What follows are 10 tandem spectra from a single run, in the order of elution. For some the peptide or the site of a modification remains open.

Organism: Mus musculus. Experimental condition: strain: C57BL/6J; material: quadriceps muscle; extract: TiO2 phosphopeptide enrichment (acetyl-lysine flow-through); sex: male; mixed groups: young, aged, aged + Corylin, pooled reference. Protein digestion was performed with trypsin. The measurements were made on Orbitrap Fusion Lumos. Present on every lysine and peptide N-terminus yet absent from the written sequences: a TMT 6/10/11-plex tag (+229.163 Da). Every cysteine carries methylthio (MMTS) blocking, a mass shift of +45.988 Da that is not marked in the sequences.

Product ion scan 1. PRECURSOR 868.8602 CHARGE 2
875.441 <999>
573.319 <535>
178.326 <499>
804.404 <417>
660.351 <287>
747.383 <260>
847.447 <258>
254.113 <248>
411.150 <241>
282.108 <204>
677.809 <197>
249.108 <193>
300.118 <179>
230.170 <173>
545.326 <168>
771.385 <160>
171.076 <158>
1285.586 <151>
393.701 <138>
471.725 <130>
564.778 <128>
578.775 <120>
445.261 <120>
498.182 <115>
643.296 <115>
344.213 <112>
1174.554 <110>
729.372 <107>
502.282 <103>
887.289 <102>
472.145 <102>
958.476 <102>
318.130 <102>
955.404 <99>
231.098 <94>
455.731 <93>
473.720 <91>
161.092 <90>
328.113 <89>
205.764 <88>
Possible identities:
1. NTGASSGATSEES[+79.9663]TE: 45%
2. NTGASSGATS[+79.9663]EESTE: 35%
3. NTGASSGAT[+79.9663]SEESTE: 15%
The peaks do not settle the modification site.
Fragment assignments (top candidate): y2+ (249.11); b1+ (344.21); b2+ (445.26); b3+ (502.28); b4+ (573.32); b5+ (660.35); b6+ (747.38); b7+ (804.40); b8+ (875.44); y2-H2O+ (231.10); y3-H3PO4+ (318.13); b6-H2O+ (729.37); b9-H2O+ (958.48); b11-H2O+ (1174.55); a4+ (545.33); a8+ (847.45); whole tag (230.17)

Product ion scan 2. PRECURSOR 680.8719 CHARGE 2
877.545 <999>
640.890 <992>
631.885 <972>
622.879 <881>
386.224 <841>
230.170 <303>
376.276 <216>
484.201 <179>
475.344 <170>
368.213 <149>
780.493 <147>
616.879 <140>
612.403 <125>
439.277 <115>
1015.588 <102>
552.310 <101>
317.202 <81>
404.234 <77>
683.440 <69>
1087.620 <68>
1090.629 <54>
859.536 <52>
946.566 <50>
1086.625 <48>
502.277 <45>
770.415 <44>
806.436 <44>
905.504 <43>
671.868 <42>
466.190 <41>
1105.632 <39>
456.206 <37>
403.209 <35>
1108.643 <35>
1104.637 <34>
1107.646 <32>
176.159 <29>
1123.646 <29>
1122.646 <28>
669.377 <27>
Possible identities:
1. SS[+79.9663]PPAHVK: 99%
Modified residues: phosphorylation on S2
Intensity explained: 59%
Cleavage: one end was not made by the enzyme
Residues whose order the peaks leave open: none
Fragment assignments: y1+ (376.28); y2+ (475.34); y3+ (612.40); y4+ (683.44); y5+ (780.49); y6+ (877.55); y6++ (439.28); b1+ (317.20); b2+ (484.20); y7-H3PO4+ (946.57); b2-H3PO4+ (386.22); b2-H2O+ (466.19); a2+ (456.21); parent-H3PO4++ (631.89); parent-H2O++ (671.87); internal-PPAH (403.21); internal-PPAHV (502.28); whole tag (230.17)

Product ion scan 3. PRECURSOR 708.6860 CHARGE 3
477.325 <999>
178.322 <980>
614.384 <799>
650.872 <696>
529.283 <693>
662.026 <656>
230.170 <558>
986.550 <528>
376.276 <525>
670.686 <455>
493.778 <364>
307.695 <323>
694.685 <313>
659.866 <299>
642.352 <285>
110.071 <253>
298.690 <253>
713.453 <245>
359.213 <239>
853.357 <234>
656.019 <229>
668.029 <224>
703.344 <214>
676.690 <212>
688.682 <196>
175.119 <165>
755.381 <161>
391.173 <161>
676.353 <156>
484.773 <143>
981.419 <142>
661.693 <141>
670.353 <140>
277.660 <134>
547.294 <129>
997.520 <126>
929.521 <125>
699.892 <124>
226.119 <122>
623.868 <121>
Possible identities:
1. ETS[+79.9663]PEQRGSEVHTK picked at isotope +1: 75%
2. ET[+79.9663]SPEQRGSEVHTK picked at isotope +1: 15%
3. ETS[+79.9663]PEQ[+0.9840]RGSEVHTK: 5%
Fragment assignments (top candidate): y1+ (376.28); y2+ (477.33); y3+ (614.38); y3++ (307.70); y4+ (713.45); y6+ (929.52); y7+ (986.55); y7++ (493.78); b1+ (359.21); b5+ (853.36); b6+ (981.42); y3-H2O++ (298.69); y7-H2O++ (484.77); b3-H3PO4+ (529.28); b5-H3PO4+ (755.38); immonium H (110.07); whole tag (230.17)

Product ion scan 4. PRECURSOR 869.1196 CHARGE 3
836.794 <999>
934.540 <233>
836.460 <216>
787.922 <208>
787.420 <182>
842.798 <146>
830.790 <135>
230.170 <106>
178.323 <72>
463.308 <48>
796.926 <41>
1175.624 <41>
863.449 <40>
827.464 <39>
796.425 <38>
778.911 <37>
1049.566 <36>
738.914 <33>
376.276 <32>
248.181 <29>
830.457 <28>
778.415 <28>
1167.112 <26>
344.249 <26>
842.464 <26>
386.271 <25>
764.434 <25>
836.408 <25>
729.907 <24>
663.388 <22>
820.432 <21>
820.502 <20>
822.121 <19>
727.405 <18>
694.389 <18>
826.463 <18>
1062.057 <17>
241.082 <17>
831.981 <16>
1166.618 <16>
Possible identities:
1. RGTGGSES[+79.9663]SKAN[+0.9840]GLTAESK: 90%
Modified residues: phosphorylation on S8 and deamidation on N12
Intensity explained: 40%
Residues whose order the peaks leave open: G2-A11, G13-L14, A16-E17
Fragment assignments: y1+ (376.28); y2+ (463.31); y4+ (663.39); y5+ (764.43); y7+ (934.54); y8+ (1049.57); b1+ (386.27); b12++ (836.41); b6-H2O+ (727.41); b10-H3PO4++ (694.39); b11-H3PO4++ (729.91); b12-H3PO4++ (787.42); parent-H3PO4+++ (836.46); parent-NH3+++ (863.45); whole tag (230.17); b12-H3PO4++ M+1 (787.92)

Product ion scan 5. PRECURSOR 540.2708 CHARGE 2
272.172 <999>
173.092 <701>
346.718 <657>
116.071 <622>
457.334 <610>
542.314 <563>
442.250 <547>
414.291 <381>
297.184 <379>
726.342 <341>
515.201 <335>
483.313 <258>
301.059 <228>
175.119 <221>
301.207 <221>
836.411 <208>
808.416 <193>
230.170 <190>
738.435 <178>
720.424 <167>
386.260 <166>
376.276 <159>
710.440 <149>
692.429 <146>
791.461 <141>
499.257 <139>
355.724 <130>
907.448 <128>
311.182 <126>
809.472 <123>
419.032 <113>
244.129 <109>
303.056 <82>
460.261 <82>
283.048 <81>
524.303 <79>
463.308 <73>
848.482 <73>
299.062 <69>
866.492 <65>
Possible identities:
1. GVSS[+79.9663]PVAGP: 90%
2. GVS[+79.9663]SPVAGP: 10%
The peaks do not settle the modification site.
Modified residues: phosphorylation on S4
Intensity explained: 32%
Cleavage: one end was not made by the enzyme
Residues whose order the peaks leave open: G1-V2, S3-V6
Fragment assignments (top candidate): y1+ (116.07); y2+ (173.09); y3+ (244.13); b2+ (386.26); b6+ (836.41); b7+ (907.45); b4-H3PO4+ (542.31); b6-H3PO4+ (738.44); b7-H3PO4+ (809.47); b8-H3PO4+ (866.49); a6+ (808.42); whole tag (230.17)

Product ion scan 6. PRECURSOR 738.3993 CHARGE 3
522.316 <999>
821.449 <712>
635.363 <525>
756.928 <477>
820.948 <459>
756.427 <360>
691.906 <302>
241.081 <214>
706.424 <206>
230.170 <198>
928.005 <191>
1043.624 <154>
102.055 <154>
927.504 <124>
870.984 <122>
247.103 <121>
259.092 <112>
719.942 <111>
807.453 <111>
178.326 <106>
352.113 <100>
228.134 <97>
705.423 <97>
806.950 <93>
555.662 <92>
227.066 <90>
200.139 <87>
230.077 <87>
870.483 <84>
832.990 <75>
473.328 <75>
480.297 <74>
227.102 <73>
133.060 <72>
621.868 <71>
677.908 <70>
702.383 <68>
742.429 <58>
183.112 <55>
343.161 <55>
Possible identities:
1. IKNNDPELEEVNLNN: 99%
Modified residues: only the fixed ones
Intensity explained: 79%
Cleavage: one end was not made by the enzyme
Residues whose order the peaks leave open: I1-D5, P6-E7
Fragment assignments: y1+ (133.06); y2+ (247.10); b5+ (1043.62); b5++ (522.32); b7++ (635.36); b8++ (691.91); b9++ (756.43); b10++ (820.95); b11++ (870.48); b12++ (927.50); y2-NH3+ (230.08); y3-NH3+ (343.16); internal-NL-CO (200.14); internal-PE (227.10); internal-NL (228.13); internal-EE-H2O (241.08); internal-EE (259.09); immonium E (102.06); whole tag (230.17); b9++ M+1 (756.93); b10++ M+1 (821.45); b11++ M+1 (870.98); b12++ M+1 (928.01)

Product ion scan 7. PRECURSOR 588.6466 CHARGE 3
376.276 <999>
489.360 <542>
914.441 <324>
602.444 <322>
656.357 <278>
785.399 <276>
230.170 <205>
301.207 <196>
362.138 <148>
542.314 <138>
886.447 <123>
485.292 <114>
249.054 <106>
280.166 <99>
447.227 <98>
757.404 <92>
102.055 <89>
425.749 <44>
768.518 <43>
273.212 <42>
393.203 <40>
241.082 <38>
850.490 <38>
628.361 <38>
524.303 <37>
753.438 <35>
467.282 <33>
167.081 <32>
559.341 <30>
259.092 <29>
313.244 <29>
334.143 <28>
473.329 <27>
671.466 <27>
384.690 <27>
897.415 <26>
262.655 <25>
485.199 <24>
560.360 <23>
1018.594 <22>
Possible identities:
1. APSGNEEPCLLK picked at isotope +2: 99%
Modified residues: only the fixed ones
Intensity explained: 81%
Residues whose order the peaks leave open: P2-S3, P8-C9
Fragment assignments: y1+ (376.28); y2+ (489.36); y3+ (602.44); b1+ (301.21); b3+ (485.29); b4+ (542.31); b5+ (656.36); b6+ (785.40); b7+ (914.44); b3-H2O+ (467.28); b4-H2O+ (524.30); b7-NH3+ (897.42); a1+ (273.21); a5+ (628.36); a6+ (757.40); a7+ (886.45); internal-EE-H2O (241.08); internal-EE (259.09); internal-PSGNE (485.20); immonium E (102.06); whole tag (230.17)

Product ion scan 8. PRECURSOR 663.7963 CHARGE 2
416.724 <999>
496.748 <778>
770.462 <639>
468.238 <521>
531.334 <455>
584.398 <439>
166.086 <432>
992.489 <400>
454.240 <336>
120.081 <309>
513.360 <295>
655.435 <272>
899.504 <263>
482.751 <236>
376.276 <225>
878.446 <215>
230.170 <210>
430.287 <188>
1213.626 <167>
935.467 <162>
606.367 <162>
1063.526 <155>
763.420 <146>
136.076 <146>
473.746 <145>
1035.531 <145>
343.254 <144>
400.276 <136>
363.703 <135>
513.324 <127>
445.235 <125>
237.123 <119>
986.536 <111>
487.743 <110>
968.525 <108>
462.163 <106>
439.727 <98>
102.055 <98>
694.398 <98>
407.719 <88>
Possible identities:
1. LSTYS[+79.9663]DGGAF: 99%
Modified residues: phosphorylation on S5
Intensity explained: 33%
Cleavage: one end was not made by the enzyme
Residues whose order the peaks leave open: S5-G8
Fragment assignments: y1+ (166.09); y2+ (237.12); b1+ (343.25); b2+ (430.29); b3+ (531.33); b4+ (694.40); b3-H2O+ (513.32); b5-H3PO4+ (763.42); b6-H3PO4+ (878.45); b7-H3PO4+ (935.47); b8-H3PO4+ (992.49); b9-H3PO4+ (1063.53); immonium F (120.08); immonium Y (136.08); whole tag (230.17)

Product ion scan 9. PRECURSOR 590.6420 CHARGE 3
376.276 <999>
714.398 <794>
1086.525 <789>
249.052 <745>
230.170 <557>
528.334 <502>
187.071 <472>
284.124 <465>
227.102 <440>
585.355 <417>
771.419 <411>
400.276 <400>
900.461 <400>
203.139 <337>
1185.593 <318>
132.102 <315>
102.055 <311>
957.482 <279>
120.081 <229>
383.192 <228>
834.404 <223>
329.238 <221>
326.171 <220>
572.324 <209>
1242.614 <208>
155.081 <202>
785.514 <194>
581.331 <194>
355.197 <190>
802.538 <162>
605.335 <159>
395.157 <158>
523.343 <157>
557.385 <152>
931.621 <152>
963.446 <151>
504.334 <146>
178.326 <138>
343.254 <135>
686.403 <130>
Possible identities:
1. VAQGQ[+0.9840]GEGEVGPEVAL: 99%
Modified residues: deamidation on Q5
Intensity explained: 65%
Residues whose order the peaks leave open: P12-V14
Fragment assignments: y1+ (132.10); y2+ (203.14); b1+ (329.24); b2+ (400.28); b3+ (528.33); b4+ (585.36); b5+ (714.40); b6+ (771.42); b7+ (900.46); b8+ (957.48); b9+ (1086.53); b10+ (1185.59); b11+ (1242.61); a5+ (686.40); internal-GP (155.08); internal-GQ[+0.9840] (187.07); internal-PE (227.10); internal-GPE (284.12); internal-PEV (326.17); internal-EVGP (383.19); immonium E (102.06); whole tag (230.17)

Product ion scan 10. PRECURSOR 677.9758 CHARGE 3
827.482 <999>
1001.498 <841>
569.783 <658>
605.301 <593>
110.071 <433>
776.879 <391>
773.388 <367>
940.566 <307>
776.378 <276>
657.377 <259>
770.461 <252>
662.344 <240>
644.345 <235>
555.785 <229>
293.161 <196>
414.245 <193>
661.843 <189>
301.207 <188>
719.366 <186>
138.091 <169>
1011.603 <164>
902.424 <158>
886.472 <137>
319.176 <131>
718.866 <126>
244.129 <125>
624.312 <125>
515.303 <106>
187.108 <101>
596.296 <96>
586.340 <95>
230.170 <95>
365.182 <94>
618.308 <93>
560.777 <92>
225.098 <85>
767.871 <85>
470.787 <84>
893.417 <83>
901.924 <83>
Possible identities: unidentified